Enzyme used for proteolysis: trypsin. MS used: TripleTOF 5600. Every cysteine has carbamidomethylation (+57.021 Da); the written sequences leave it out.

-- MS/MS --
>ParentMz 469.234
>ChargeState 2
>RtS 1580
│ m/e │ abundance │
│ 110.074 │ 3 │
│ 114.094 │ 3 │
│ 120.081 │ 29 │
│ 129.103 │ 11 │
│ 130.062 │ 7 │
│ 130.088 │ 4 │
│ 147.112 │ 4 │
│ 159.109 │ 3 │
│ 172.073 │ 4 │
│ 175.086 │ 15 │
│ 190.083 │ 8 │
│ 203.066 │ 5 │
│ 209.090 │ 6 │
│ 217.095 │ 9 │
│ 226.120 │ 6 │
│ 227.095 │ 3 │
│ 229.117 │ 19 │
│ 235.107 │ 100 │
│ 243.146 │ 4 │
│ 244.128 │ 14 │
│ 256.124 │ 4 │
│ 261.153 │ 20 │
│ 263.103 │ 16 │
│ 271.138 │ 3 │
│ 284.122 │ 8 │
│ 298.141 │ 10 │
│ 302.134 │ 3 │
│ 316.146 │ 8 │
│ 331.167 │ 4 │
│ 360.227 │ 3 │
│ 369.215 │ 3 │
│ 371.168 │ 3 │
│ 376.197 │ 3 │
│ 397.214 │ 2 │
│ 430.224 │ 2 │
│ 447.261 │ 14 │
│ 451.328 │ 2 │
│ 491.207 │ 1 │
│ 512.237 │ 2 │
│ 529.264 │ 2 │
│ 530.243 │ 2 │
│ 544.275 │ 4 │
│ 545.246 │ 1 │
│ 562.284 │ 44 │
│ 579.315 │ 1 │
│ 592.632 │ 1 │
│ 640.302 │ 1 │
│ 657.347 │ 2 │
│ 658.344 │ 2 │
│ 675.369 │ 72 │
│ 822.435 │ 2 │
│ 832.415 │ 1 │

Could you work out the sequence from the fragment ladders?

Precursor m/z 469.234 at 2+ works out to 936.453 Da neutral mass.

Here is the y series, read from the C-terminus and starting from water plus a proton (19.018):
y1 147.112: +128.094 = K
y2 261.153: +114.041 = N
y3 360.227: +99.074 = V
y4 447.261: +87.034 = S
y5 562.284: +115.023 = D
y6 675.369: +113.085 = L/I
y7 822.435: +147.066 = F
The last y ion falls 115.03 short of MH+, which corresponds to D

Here is the b series, read from the N-terminus and starting from a proton (1.007):
b2 263.103: +262.096 = a gap consistent with D + F, or M + M
b4 491.207: +228.104 = a gap consistent with D + L/I, or E + V, or M + P, or N + N

The matched peptide is DFLDSVNK, calculated mass 936.455 Da. The mass differences alone cannot distinguish L from I.

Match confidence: near certain, 99%
Fragment assignments:
- a2, 235.107
- y6, 675.369
- y5, 562.284
- imm F, 120.081
- y2, 261.153
- int LD, 229.117
- b2, 263.103
- y4, 447.261
- y2-NH3, 244.128
- y1-H2O, 129.103
- int DSV-H2O, 284.122
- int DS, 203.066
- y1, 147.112
- y2-H2O, 243.146
- y1-NH3, 130.088
- y5-H2O, 544.275
- int DSV, 302.134
- y3, 360.227
- y4-NH3, 430.224
- y6-NH3, 658.344
- y7, 822.435
- y6-H2O, 657.347
- b4, 491.207
- y5-NH3, 545.246